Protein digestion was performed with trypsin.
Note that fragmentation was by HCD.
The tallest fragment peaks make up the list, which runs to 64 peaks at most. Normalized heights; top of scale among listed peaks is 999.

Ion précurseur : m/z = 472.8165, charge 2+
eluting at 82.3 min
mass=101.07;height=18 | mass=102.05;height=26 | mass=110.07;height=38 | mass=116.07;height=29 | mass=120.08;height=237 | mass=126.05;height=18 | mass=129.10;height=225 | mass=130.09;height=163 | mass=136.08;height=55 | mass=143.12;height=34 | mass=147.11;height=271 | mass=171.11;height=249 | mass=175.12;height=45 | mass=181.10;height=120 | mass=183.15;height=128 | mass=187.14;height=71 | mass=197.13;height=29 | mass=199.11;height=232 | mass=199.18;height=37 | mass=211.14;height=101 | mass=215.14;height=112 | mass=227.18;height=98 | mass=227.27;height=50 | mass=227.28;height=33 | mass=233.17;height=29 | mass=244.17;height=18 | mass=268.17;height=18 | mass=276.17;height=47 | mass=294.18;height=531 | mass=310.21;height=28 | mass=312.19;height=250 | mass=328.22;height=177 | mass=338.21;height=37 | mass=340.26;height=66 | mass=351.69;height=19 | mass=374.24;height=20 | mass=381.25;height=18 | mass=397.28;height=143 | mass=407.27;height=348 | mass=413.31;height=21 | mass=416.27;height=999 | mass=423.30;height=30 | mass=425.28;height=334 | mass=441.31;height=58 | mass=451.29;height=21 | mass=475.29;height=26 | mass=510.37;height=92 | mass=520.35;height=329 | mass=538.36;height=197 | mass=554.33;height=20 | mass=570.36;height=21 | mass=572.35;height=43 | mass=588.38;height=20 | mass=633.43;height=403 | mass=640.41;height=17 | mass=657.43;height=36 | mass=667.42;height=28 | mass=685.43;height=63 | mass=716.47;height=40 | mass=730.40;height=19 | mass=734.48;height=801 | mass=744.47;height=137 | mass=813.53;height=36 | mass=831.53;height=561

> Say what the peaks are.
{"y1": 147.11, "y2": 294.18, "y3": 407.27, "y4": 520.35, "y5": 633.43, "y6": 734.48, "y7": 831.53, "y7^2": 416.27, "b2": 211.14, "b3": 312.19, "b4": 425.28, "b5": 538.36, "y1-H2O": 129.10, "y1-NH3": 130.09, "y2-H2O": 276.17, "y6-H2O": 716.47, "y7-H2O": 813.53, "a2": 183.15, "a4": 397.28, "a5": 510.37, "internal PT-CO": 171.11, "internal PT-H2O": 181.10, "internal TL-CO": 187.14, "internal TL-H2O": 197.13, "internal PT": 199.11, "internal LL-CO": 199.18, "internal TL": 215.14, "internal LL": 227.18, "internal TLL-H2O": 310.21, "internal TLL": 328.22, "internal LLL": 340.26, "internal LLF": 374.24, "internal TLLL": 441.31, "internal PTLLLF": 685.43, "imm(F)": 120.08}

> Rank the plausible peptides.
#1 IPTLLLFK (probable)

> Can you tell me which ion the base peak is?
The peak at m/z 416.27 is assigned to y7^2, which represents the last 7 residues (PTLLLFK), charge 2+.

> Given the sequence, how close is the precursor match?
The computed m/z is 472.8126; the error is therefore +8.3 ppm.